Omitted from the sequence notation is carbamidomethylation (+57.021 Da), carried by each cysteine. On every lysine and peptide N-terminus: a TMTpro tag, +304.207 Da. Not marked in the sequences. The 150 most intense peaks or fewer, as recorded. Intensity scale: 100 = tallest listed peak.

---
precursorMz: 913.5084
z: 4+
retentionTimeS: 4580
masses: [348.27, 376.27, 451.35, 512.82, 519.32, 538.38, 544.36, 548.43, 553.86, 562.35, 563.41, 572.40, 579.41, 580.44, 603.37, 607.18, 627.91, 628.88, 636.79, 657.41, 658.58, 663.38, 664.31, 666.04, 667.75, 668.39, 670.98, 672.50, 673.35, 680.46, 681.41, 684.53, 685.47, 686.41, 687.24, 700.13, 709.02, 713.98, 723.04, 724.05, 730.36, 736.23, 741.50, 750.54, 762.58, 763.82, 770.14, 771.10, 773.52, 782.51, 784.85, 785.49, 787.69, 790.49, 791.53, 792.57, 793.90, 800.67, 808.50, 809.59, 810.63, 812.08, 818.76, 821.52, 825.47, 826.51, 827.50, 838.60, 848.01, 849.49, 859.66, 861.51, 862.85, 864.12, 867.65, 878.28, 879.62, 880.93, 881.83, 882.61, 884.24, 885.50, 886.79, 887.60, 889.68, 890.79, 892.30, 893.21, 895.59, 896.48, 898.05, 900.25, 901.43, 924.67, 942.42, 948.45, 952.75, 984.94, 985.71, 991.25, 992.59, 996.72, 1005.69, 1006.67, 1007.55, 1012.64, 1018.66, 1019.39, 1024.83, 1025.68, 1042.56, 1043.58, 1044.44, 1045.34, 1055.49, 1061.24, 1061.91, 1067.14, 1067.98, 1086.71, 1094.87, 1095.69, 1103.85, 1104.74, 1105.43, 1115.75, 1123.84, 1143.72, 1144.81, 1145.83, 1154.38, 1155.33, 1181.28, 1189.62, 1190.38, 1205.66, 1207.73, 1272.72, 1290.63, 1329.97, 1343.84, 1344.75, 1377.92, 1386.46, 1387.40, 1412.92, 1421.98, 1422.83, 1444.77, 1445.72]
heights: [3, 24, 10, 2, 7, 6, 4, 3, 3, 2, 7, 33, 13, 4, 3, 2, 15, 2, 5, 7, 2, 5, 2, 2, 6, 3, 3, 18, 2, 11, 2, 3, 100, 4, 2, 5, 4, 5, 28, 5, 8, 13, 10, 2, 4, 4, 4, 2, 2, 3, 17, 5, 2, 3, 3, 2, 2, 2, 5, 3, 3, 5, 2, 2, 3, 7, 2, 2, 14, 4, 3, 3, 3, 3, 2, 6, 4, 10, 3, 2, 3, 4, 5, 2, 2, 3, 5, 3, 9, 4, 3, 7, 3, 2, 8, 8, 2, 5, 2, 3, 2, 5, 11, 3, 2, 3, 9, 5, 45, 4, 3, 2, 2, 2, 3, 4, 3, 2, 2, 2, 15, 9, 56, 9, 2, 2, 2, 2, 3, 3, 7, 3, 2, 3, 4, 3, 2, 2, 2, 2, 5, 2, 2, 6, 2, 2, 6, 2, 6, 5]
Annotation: y(1) = 451.35; y(2) = 579.41; y(3) = 680.46; y(5) = 879.62; y(12)++ = 1005.69; y(14)++ = 1103.85; y(14)+++ = 736.23; b(2) = 519.32; b(5) = 826.51; b(7) = 1042.56; b(8) = 1143.72; b(8)++ = 572.40; b(10) = 1343.84; b(10)++ = 672.50; b(11) = 1444.77; b(11)++ = 723.04; y(14)-H2O++ = 1094.87; b(6)-H2O = 895.59; a(4) = 685.47; y(2) isotope = 580.44; y(3) isotope = 681.41; b(5) isotope = 827.50; b(6)-H2O isotope = 896.48; b(7) isotope = 1043.58; b(10) isotope = 1344.75; b(11) isotope = 1445.72
Candidate: DVPPLSETEATPVPIKDMEIAQTQK with an M+1 precursor
Conf.: 0.90
Mods: only the fixed ones | Formula: C143[13C]21H272N32[15N]6O51S | Precursor neutral mass: 3650.004 Da (M+1 peak) | Residues the ladder does not order: D1-V2, P3-L5, S6-E7, E9-A10, P12-V13, P14-I20, A21-Q22

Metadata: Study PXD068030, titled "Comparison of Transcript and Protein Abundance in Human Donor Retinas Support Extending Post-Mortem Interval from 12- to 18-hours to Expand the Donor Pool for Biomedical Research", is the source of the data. The origin of the sample is Homo sapiens. Digestion of the proteins employed trypsin. Instrument: Orbitrap Eclipse (fragmentation by CID). Low-resolution MS/MS; allow 0.5 m/z on fragment masses.